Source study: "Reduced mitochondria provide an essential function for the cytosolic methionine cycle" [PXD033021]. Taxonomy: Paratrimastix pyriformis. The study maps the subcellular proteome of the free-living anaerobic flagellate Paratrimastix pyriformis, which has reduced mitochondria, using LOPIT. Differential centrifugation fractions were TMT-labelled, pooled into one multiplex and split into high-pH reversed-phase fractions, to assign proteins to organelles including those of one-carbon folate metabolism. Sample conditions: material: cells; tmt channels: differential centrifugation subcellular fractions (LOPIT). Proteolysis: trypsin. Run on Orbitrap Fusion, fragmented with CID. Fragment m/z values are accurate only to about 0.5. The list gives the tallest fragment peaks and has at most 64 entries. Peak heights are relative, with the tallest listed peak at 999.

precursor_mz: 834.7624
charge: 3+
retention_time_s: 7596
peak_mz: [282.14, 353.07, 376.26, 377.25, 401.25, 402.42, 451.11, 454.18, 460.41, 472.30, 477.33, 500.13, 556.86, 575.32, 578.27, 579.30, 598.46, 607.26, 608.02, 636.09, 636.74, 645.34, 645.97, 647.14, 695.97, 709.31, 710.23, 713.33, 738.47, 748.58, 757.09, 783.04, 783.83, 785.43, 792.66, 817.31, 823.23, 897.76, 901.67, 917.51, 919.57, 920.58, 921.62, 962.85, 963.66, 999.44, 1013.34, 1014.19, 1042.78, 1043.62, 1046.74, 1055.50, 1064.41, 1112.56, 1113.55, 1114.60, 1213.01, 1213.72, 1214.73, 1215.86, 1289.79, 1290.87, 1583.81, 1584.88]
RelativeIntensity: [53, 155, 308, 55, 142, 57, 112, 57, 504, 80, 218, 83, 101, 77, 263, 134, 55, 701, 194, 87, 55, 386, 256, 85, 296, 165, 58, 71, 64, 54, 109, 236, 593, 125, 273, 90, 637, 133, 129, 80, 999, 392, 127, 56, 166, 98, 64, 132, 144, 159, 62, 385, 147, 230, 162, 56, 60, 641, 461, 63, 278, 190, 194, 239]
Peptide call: [+229.1629]-M[+15.9949]TFQDMITPDSAPLMTTK[+229.1629] (75%) or [+229.1629]-MTFQDM[+15.9949]ITPDSAPLMTTK[+229.1629] (20%)
The doubt is over which residue is modified.
Source protein: DOMON domain-containing protein (PAPYR_83, A0ABQ8UWN4); Residues: 139-156; Taxon: Paratrimastix pyriformis; Precursor neutral mass: 2501.265 Da
Interpreted peaks, assuming the first:
376.26 → y1
460.41 → y6^2 or y2-NH3
477.33 → y2
556.86 → b7^2
578.27 → y3
579.30 → y3 13C
607.26 → b3-H2O or b8^2
645.34 → y10^2
695.97 → y11^2
709.31 → y4
710.23 → y4 13C
713.33 → b10^2
757.09 → b11^2
792.66 → b12^2
897.76 → b14^2
901.67 → y6-H2O
919.57 → y6
920.58 → y6 13C
962.85 → b15^2
999.44 → b6
1064.41 → b17^2
1112.56 → b7
1113.55 → b7 13C
1213.72 → b8
1214.73 → b8 13C
1289.79 → y10
1290.87 → y10 13C
1583.81 → b12